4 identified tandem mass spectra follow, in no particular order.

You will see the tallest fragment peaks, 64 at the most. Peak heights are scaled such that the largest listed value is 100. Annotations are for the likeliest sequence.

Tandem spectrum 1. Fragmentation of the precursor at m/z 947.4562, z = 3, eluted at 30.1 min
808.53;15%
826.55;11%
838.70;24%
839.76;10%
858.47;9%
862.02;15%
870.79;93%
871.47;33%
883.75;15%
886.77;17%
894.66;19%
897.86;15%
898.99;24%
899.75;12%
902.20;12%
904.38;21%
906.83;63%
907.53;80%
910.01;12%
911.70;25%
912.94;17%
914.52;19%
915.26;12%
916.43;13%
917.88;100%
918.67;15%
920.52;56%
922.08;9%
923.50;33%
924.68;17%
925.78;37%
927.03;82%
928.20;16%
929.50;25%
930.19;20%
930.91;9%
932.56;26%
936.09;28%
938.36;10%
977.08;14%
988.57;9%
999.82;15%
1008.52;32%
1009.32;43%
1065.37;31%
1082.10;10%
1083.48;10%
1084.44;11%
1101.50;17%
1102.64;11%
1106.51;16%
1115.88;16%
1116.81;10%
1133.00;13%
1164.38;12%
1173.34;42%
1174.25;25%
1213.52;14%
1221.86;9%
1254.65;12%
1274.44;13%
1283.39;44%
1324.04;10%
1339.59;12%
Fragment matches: 870.79 -> y17++ | 927.03 -> y18++ | 1008.52 -> y19++ | 1065.37 -> y20++ | 1083.48 -> b9-H2O | 1101.50 -> b9 | 1102.64 -> b9 isotope | 1115.88 -> y21++ or y11 | 1173.34 -> y22++ | 1254.65 -> y23++ | 1283.39 -> y24++
ID: M[+15.9949]QGYDTLYLPGM[+15.9949]DHAGIATQAKVEAK
Chance of being right: 85%
Elemental formula: C123H194N32O41S2
Protein match: Valine--tRNA ligase (valS, Q931Q1)
Neutral mass: 2839.347 Da
Order not shown by the fragments: M1-Q2, D5-T6, P10-K26

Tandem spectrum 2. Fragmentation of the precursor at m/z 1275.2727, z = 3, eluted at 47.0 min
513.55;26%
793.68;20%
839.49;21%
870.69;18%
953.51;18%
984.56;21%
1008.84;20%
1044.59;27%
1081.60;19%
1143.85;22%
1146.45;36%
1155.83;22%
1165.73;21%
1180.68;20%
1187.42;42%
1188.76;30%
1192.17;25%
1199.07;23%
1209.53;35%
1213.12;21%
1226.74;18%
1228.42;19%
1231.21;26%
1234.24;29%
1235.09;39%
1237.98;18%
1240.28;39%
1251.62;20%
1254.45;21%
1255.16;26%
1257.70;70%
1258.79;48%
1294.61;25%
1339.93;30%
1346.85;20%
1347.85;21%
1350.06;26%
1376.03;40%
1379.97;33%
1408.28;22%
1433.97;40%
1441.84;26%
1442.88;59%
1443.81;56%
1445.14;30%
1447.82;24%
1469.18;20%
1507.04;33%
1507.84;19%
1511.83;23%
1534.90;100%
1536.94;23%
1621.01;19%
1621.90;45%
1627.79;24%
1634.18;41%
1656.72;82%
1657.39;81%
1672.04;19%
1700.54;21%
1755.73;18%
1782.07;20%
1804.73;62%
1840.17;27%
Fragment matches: 513.55 -> y5 | 870.69 -> y10 | 1143.85 -> b10 | 1187.42 -> b22-H2O++ | 1346.85 -> y16 | 1347.85 -> y16 isotope | 1433.97 -> y17 | 1442.88 -> b13 | 1443.81 -> b13 isotope | 1534.90 -> y18 | 1621.01 -> b33++ | 1634.18 -> y19 | 1656.72 -> b34++
ID: AAEESREQIEDAIQGADMVFVTSGM[+15.9949]GGGTGTGAAPVVAK
Chance of being right: 85%
Elemental formula: C159H259N45O60S2
Neutral mass: 3822.796 Da
Order not shown by the fragments: A1-E10, D11-I13, Q14-F20, G24-T29, G30-A33, P35-K39

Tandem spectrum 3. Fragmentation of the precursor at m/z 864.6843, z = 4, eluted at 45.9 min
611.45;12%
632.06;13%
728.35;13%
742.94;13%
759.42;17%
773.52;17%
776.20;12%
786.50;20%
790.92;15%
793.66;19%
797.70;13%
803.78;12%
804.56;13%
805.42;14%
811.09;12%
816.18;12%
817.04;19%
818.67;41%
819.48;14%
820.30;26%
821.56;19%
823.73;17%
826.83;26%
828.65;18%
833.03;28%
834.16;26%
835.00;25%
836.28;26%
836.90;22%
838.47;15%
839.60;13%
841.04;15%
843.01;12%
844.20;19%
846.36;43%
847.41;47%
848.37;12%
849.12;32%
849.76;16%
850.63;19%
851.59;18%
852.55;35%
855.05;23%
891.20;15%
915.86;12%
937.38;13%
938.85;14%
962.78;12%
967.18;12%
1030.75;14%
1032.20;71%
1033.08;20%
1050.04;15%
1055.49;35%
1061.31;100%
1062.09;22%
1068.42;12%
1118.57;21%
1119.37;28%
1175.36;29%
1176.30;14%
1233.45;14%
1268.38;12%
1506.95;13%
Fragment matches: 632.06 -> y11++ | 804.56 -> y7 | 1032.20 -> y26+++ | 1061.31 -> y27+++ or b27+++ | 1068.42 -> y18++ | 1118.57 -> y19++ | 1175.36 -> y20++ | 1506.95 -> y13
ID: M[+15.9949]KSPFYSHLITLTNHYPFTLDEKDATIEK
Chance of being right: 90%
Elemental formula: C158H239N37O48S
Protein match: Lipoteichoic acid synthase (ltaS, Q99VQ4)
Neutral mass: 3454.708 Da
Order not shown by the fragments: M1-S3, P4-L9, L12-Y16, P17-F18, T19-E22, K23-K29

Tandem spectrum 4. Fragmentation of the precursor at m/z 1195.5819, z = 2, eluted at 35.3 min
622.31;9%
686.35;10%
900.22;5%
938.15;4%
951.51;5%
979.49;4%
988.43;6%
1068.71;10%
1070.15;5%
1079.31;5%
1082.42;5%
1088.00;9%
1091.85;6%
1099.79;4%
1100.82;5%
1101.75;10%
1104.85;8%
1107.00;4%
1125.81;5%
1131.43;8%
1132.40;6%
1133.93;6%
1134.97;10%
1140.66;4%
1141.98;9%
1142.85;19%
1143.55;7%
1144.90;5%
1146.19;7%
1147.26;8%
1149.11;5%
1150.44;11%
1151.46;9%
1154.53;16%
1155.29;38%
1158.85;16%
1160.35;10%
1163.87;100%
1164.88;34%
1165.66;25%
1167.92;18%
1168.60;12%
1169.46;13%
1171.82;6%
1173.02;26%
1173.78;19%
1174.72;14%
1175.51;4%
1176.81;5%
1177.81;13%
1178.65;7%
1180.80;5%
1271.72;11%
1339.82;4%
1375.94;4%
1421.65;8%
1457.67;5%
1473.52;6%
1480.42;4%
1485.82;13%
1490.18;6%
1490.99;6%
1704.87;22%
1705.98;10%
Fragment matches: 686.35 -> y6 | 988.43 -> b9-H2O | 1088.00 -> y19++ | 1143.55 -> y10 | 1271.72 -> y11 | 1375.94 -> b12 | 1485.82 -> y13 | 1704.87 -> b15 | 1705.98 -> b15 isotope
ID: TNAENEFVTIKKDVDGAYM[+15.9949]TK
Chance of being right: 90%
Elemental formula: C103H164N26O37S
Protein match: Keratin, type II cytoskeletal 1 (KRT1, P04264)
Neutral mass: 2389.149 Da
Order not shown by the fragments: T1-N2, A3-V8, T9-I10, D13-D15, G16-K21

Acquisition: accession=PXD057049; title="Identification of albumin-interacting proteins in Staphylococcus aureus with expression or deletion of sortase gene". The specimen is from Staphylococcus aureus. Sample details: genotype: wild type; treatment: albumin bait; extract: albumin pull-down. Proteins were cut into peptides with trypsin. Mass spectrometer LTQ Orbitrap Elite, fragmentation CID. Fragment m/z values are accurate only to about 0.5.